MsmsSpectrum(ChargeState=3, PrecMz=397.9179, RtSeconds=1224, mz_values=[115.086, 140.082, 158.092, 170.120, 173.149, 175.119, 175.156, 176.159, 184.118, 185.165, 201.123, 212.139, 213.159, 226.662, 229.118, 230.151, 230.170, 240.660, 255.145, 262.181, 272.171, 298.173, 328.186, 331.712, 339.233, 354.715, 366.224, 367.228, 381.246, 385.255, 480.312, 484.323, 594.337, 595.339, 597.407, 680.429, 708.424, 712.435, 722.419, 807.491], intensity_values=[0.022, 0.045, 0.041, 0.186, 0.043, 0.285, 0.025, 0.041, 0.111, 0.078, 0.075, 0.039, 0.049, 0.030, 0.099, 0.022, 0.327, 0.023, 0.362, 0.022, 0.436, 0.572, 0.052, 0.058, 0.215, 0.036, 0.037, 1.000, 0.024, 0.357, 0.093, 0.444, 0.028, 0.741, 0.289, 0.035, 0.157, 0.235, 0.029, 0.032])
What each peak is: y1 +R at 175.119, y2 +P at 272.171, y3 +I at 385.255, y4 +V at 484.323, y5 +L at 597.407, y6 +D at 712.435, b1 +(+229.16)-H at 367.228, b1^2+ at 184.118, b2 +I at 480.312, b2^2+ at 240.660, b3 +D at 595.339, b3^2+ at 298.173, b4 +L at 708.424, b4^2+ at 354.715, b5 +V at 807.491, y1-NH3 at 158.092, y2-NH3 at 255.145, a1 at 339.233, a4 at 680.429, internal LV-CO at 185.165, internal ID-CO at 201.123, internal LV at 213.159, internal ID at 229.118, internal DLV at 328.186, whole tag at 230.170
Peptide: (+229.16)-HIDLVIPR
Estimated confidence: very high
Lower-ranked matches: none in contention
Modified residues: a TMT 6/10/11-plex tag on the N-terminus; Calculated mass: 1190.7338 Da; Mass error: -1.6 ppm; Share of listed intensity explained: 90%; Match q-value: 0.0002; From protein: glutamate-5-semialdehyde dehydrogenase (CTHT_0051500, G0SDE5); Residues: 202-209; Observed mass: 1190.732 Da

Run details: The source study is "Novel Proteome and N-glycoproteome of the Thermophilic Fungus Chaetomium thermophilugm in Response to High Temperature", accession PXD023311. The sample was sourced from Thermochaetoides thermophila. Experimental condition: strain: CGMCC 3.17990; material: mycelium; medium: CCM medium; time: 3 days growth; temperature: 30, 50 and 55 °C mixed in one TMT set; fraction: 15. Proteins were cut into peptides with trypsin. Instrument = Q Exactive Plus; fragmentation = HCD.